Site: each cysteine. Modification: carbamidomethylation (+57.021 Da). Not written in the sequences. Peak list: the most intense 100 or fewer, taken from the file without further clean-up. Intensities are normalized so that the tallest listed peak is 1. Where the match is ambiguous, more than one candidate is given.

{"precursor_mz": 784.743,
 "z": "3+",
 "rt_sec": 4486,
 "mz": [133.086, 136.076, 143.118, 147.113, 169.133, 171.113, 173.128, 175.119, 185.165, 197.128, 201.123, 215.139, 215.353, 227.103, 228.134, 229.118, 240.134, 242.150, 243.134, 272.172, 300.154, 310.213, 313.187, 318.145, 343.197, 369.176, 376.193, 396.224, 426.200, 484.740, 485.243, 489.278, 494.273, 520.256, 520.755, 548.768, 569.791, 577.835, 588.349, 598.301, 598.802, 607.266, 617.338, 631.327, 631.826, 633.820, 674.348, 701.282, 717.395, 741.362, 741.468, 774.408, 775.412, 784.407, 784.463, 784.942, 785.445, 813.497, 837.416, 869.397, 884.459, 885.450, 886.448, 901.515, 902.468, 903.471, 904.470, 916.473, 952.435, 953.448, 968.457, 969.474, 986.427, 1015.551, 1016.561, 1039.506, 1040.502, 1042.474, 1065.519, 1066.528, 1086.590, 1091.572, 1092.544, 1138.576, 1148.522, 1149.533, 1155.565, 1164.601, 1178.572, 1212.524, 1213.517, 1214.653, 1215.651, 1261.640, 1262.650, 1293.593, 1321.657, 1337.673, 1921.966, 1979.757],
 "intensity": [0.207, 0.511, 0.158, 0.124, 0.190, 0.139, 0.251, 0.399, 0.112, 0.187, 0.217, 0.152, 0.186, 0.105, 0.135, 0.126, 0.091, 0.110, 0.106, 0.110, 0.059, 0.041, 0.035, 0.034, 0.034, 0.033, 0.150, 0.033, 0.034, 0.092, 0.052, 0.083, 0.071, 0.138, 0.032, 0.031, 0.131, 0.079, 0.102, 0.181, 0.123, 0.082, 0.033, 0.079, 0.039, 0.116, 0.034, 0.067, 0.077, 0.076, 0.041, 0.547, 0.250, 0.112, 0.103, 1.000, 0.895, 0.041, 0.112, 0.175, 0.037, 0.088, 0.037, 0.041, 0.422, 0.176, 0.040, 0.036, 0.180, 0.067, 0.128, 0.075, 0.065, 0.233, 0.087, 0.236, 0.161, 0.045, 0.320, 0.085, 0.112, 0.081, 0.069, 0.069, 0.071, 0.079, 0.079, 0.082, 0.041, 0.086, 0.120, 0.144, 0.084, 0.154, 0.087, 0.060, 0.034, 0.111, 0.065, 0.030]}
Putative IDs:
#1 KDVNPDEAVAVGAAIQGEVLSGGR: 0.99
PTMs: none | Formula: C99H166N30O36 | Theoretical neutral mass: 2351.2081 Da | Cleavages seen: 15 of 23 | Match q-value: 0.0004 | Precursor neutral mass: 2351.207 Da | Residues whose order the peaks leave open: K1-V3, N4-A8, S21-G23
Assignments: 175.119 = y1 | 227.103 = b2-NH3 | 228.134 = internal AVG | 242.150 = internal AVA | 300.154 = internal EAV | 313.187 = internal AIQ | 343.197 = b3 | 376.193 = y4 | 426.200 = b8-H2O++ | 484.740 = b9++ | 485.243 = b9++ M+1 | 489.278 = y5 | 520.256 = b10++ | 520.755 = b10++ M+1 | 569.791 = b11++ | 588.349 = y6 | 598.301 = b12++ | 598.802 = b12++ M+1 | 633.820 = b13++ | 717.395 = y7 | 774.408 = y8 | 775.412 = y8 M+1 | 869.397 = b8 | 884.459 = y9-H2O | 885.450 = y9-NH3 | 886.448 = y9-NH3 M+1 | 902.468 = y9 | 903.471 = y9 M+1 | 904.470 = y9 M+2 | 968.457 = b9 | 1015.551 = y10 | 1016.561 = y10 M+1 | 1039.506 = b10 | 1040.502 = b10 M+1 | 1086.590 = y11 | 1138.576 = b11 | 1178.572 = b12-NH3 | 1214.653 = y13 | 1215.651 = y13 M+1 | 1337.673 = b14

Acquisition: The digesting enzyme was trypsin. Mass spectrometer used: Q Exactive.